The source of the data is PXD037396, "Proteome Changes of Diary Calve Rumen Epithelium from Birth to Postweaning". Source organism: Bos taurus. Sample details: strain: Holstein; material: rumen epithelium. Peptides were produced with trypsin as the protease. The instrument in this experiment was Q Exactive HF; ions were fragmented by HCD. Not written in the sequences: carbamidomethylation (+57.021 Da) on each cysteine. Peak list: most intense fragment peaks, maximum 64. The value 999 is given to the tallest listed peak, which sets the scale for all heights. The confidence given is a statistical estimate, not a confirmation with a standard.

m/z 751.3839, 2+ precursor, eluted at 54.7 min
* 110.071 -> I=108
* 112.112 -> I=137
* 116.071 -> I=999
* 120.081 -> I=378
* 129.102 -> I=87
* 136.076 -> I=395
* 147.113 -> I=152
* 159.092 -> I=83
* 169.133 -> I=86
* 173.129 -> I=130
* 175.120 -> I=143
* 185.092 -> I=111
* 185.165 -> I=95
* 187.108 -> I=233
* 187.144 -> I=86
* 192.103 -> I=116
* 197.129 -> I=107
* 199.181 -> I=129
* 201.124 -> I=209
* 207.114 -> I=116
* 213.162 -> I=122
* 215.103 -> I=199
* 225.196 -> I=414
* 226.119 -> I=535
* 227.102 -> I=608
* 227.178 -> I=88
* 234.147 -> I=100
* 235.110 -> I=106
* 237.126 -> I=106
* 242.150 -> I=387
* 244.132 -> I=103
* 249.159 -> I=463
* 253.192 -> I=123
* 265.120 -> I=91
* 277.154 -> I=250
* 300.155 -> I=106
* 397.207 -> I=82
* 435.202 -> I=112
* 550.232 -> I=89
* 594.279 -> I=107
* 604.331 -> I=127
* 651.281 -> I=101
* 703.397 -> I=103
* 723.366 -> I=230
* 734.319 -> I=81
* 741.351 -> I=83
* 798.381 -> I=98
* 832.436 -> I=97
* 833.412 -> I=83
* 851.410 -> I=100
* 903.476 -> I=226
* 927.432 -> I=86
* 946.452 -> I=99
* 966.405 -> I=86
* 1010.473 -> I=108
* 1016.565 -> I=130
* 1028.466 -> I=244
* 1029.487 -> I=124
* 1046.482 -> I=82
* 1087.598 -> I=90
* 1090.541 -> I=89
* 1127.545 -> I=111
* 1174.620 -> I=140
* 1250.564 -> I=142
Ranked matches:
- IYTTDFGFTVLQP | 99%
Elemental formula: C72H104N14O21 | Theoretical neutral mass: 1500.7500 Da | Intensity explained: 41% | Cleavages seen: 7 of 12 | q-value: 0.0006 | Source protein: Interleukin-1 (IL36A, A0AAA9TVE5) | Location: 166-178 | Taxon: Bos taurus | Measured neutral mass: 1500.753 Da | Residues the ladder does not order: I1-Y2, T3-D5, F8-T9, V10-L11
Peaks accounted for:
* 110.071 -> I=108 "n/a"
* 112.112 -> I=137 "n/a"
* 116.071 -> I=999 "y1"
* 120.081 -> I=378 "immonium F"
* 129.102 -> I=87 "n/a"
* 136.076 -> I=395 "immonium Y"
* 147.113 -> I=152 "n/a"
* 159.092 -> I=83 "n/a"
* 169.133 -> I=86 "n/a"
* 173.129 -> I=130 "n/a"
* 175.120 -> I=143 "n/a"
* 185.092 -> I=111 "n/a"
* 185.165 -> I=95 "n/a"
* 187.108 -> I=233 "n/a"
* 187.144 -> I=86 "n/a"
* 192.103 -> I=116 "n/a"
* 197.129 -> I=107 "n/a"
* 199.181 -> I=129 "n/a"
* 201.124 -> I=209 "n/a"
* 207.114 -> I=116 "n/a"
* 213.162 -> I=122 "n/a"
* 215.103 -> I=199 "n/a"
* 225.196 -> I=414 "n/a"
* 226.119 -> I=535 "y2-H2O"
* 227.102 -> I=608 "y2-NH3"
* 227.178 -> I=88 "n/a"
* 234.147 -> I=100 "n/a"
* 235.110 -> I=106 "n/a"
* 237.126 -> I=106 "n/a"
* 242.150 -> I=387 "n/a"
* 244.132 -> I=103 "y2"
* 249.159 -> I=463 "a2"
* 253.192 -> I=123 "n/a"
* 265.120 -> I=91 "n/a"
* 277.154 -> I=250 "b2"
* 300.155 -> I=106 "n/a"
* 397.207 -> I=82 "n/a"
* 435.202 -> I=112 "n/a"
* 550.232 -> I=89 "n/a"
* 594.279 -> I=107 "b5"
* 604.331 -> I=127 "n/a"
* 651.281 -> I=101 "n/a"
* 703.397 -> I=103 "n/a"
* 723.366 -> I=230 "n/a"
* 734.319 -> I=81 "n/a"
* 741.351 -> I=83 "b6"
* 798.381 -> I=98 "b7"
* 832.436 -> I=97 "n/a"
* 833.412 -> I=83 "n/a"
* 851.410 -> I=100 "n/a"
* 903.476 -> I=226 "n/a"
* 927.432 -> I=86 "b8-H2O"
* 946.452 -> I=99 "n/a"
* 966.405 -> I=86 "n/a"
* 1010.473 -> I=108 "n/a"
* 1016.565 -> I=130 "n/a"
* 1028.466 -> I=244 "b9-H2O"
* 1029.487 -> I=124 "n/a"
* 1046.482 -> I=82 "b9"
* 1087.598 -> I=90 "n/a"
* 1090.541 -> I=89 "n/a"
* 1127.545 -> I=111 "b10-H2O"
* 1174.620 -> I=140 "n/a"
* 1250.564 -> I=142 "n/a"